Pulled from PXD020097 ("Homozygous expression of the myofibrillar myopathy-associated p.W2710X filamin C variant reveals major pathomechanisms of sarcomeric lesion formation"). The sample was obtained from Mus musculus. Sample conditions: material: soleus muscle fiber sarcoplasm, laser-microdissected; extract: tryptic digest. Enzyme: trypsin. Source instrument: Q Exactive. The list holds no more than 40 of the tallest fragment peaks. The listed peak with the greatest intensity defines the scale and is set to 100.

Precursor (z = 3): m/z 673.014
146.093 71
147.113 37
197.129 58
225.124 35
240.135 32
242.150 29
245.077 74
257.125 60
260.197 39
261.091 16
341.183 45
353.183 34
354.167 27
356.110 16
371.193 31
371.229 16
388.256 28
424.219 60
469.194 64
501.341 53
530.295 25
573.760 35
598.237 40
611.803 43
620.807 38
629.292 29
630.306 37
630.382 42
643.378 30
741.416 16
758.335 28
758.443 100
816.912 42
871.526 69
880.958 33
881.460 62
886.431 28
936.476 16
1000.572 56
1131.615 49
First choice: [+57.0215]-AQKDEEKMEIQEIQLK
Confidence in the match: 0.65
Neutral mass: 2016.020 Da
Ions assigned: 758.443: y6, 245.077: internal DE, 871.526: y7, 881.460: y14^2 iso1, 257.125: b2, 1000.572: y8, 501.341: y4, 1131.615: y9, 816.912: y13^2, 630.382: y5, 260.197: y2, 147.113: y1, 630.306: b10^2, 573.760: b9^2, 353.183: internal EIQ-18, 880.958: y14^2, 371.193: internal EIQ, 242.150: internal IQ, 629.292: b5, 886.431: b7, 758.335: b6, 388.256: y3, 371.229: y3-17, 261.091: internal ME, 936.476: y15-17^2, 741.416: y6-17